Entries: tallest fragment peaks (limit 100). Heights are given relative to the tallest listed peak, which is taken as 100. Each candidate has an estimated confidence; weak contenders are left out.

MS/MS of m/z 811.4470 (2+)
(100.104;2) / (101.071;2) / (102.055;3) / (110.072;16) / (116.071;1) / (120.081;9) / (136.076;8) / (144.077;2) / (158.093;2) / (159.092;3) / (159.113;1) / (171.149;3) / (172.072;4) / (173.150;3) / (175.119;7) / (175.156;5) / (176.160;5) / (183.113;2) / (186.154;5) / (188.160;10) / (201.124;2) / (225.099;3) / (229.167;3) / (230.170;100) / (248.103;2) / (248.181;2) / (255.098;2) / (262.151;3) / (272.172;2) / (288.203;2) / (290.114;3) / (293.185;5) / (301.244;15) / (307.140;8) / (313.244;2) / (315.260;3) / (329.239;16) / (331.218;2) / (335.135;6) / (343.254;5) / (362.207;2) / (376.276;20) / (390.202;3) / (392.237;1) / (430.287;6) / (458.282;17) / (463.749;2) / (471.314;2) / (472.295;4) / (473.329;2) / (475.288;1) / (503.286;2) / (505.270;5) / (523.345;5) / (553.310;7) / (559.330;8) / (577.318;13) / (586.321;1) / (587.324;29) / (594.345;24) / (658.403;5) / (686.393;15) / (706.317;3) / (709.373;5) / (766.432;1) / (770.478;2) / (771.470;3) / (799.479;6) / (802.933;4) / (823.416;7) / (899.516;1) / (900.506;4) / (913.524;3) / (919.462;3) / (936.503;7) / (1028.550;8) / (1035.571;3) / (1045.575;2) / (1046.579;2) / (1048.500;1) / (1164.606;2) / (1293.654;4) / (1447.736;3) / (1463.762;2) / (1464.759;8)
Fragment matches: 230.170 [whole tag], 587.324 [b3], 594.345 [y2], 376.276 [y1], 458.282 [b2], 329.239 [b1], 686.393 [b4], 301.244 [a1], 577.318 [y2-NH3], 1028.550 [b7], 559.330 [a3], 823.416 [y4], 936.503 [y5], 799.479 [b5], 430.287 [a2], 709.373 [y3], 1293.654 [y8], 802.933 [prec-NH3++], 159.092 [immonium W], 913.524 [b6], 1035.571 [y6], 102.055 [immonium E], 1164.606 [y7]
Likeliest peptide: (+229.16)-VEEVLNDW(+31.99)K(+229.16), probability 90%
Elemental formula: C67[13C]8H118N14[15N]2O23
Monoisotopic mass: 1620.8765 Da
Error: +1.8 ppm
Bonds covered: 8 of 8
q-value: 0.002
From protein: Rab3 GTPase-activating protein catalytic subunit (Rab3gap1, Q80UJ7)
Residues: 30-38
Order taken from the database: none

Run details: The sample was sourced from Mus musculus. Sample conditions: strain: C57BL/6 background; material: tibialis anterior muscle; health: mixed: healthy and Duchenne muscular dystrophy models; multiplexed genotypes: wild type, mdx, mdx52 (3 mice each); fraction: IEF fraction 27. The digestion used trypsin. Which instrument and fragmentation? Q Exactive and HCD.